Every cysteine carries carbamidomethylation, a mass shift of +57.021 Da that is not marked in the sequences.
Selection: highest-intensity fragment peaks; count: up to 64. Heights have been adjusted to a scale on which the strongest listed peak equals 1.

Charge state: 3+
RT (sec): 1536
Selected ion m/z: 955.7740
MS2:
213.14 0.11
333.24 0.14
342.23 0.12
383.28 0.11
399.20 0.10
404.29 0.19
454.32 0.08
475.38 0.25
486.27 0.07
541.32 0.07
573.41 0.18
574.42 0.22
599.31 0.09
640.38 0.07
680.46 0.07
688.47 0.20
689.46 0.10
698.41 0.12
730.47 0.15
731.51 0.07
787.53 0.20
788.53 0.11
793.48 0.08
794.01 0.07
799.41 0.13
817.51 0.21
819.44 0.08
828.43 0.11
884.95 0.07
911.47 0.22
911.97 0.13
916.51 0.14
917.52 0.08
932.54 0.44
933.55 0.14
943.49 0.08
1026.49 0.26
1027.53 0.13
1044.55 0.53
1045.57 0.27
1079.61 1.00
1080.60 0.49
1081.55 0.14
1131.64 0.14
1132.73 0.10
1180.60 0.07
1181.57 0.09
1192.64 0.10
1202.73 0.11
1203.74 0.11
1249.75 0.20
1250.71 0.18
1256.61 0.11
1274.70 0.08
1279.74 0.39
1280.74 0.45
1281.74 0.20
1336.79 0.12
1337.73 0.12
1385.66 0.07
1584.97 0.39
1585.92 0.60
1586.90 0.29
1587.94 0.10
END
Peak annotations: 333.24 is y3, 404.29 is y4, 475.38 is y5, 574.42 is y6, 730.47 is y8, 817.51 is y9, 932.54 is y10, 1079.61 is y11, 1192.64 is y12, 1249.75 is y13, 1336.79 is y14, 911.47 is y19(2+), 599.31 is b6, 698.41 is b7, 799.41 is b8, 943.49 is b10, 1044.55 is b11, 1256.61 is b13, 1385.66 is b14, 1279.74 is y27-H2O(2+), 680.46 is b7-H2O, 1026.49 is b11-H2O, 828.43 is b18-H2O(2+), 884.95 is b19-H2O(2+), 731.51 is y8 isotope, 933.55 is y10 isotope, 1027.53 is b11-H2O isotope, 1045.57 is b11 isotope, 1080.60 is y11 isotope, 1250.71 is y13 isotope, 1337.73 is y14 isotope
Putative peptide: DSSAHTVTSGTPDEGSSGIFDSGVVAAGEK
P(correct): 99%
Mods: none
Formula: C118H185N33O50
Precursor error: +1.9 ppm
Backbone bonds with an ion: 18 of 29
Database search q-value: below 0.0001
Taxon: Nitrosopumilus maritimus
Observed mass: 2864.300 Da

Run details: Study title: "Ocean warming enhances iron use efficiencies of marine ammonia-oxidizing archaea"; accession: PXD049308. Source organism: Nitrosopumilus maritimus SCM1. The study asks how growth temperature and iron availability interact to shape iron requirements and iron use efficiency in the marine ammonia-oxidizing archaeon Nitrosopumilus maritimus SCM1. Cultures were grown at 23, 27 and 32 °C under low-iron (250 nM) and high-iron (1.25 µM) conditions, and whole-cell proteomes were compared. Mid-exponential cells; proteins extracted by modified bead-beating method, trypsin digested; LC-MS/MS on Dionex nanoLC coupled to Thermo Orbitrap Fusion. Conditions of this sample: strain: SCM1; material: whole cells; medium: trace metal clean medium with 1 mM ammonia. Protein digestion was performed with trypsin. Acquired on Orbitrap Fusion. Low-resolution MS/MS; allow 0.5 m/z on fragment masses.